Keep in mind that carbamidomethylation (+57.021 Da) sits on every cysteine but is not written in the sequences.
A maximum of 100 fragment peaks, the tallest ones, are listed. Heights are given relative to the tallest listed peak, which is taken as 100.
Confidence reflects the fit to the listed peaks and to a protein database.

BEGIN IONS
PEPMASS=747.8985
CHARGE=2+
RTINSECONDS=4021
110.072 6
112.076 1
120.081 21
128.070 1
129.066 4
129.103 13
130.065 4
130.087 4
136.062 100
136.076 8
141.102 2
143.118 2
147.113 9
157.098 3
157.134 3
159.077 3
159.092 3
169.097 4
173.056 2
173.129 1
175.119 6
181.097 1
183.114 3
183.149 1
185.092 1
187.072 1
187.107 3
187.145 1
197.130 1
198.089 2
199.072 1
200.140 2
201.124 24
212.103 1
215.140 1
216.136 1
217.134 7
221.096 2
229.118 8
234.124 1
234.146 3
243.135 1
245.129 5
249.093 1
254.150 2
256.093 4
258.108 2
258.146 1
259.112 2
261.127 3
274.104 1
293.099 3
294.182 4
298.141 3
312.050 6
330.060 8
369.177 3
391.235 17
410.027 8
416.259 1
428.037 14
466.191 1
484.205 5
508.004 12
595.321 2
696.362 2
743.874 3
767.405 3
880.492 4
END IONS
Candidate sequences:
#1 DLDGTIIATGFPFK	99%
Mass error: +3.9 ppm
Cleavages seen: 8 of 13
Observed mass: 1493.782 Da
What each peak is:
F immonium	120.081
y1-H2O	129.103
y1-NH3	130.087
y1	147.113
a2	201.124
b2	229.118
internal DGT-H2O	256.093
internal DGT	274.104
y2	294.182
y3	391.235
b5-H2O	484.205
y5	595.321
y6	696.362
y7	767.405
y8	880.492

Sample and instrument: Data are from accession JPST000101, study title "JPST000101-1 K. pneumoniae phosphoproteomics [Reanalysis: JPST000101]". Species of origin: Klebsiella pneumoniae. Experimental condition: extract: phosphopeptide enrichment. enzyme=trypsin. Instrument used: TripleTOF 5600.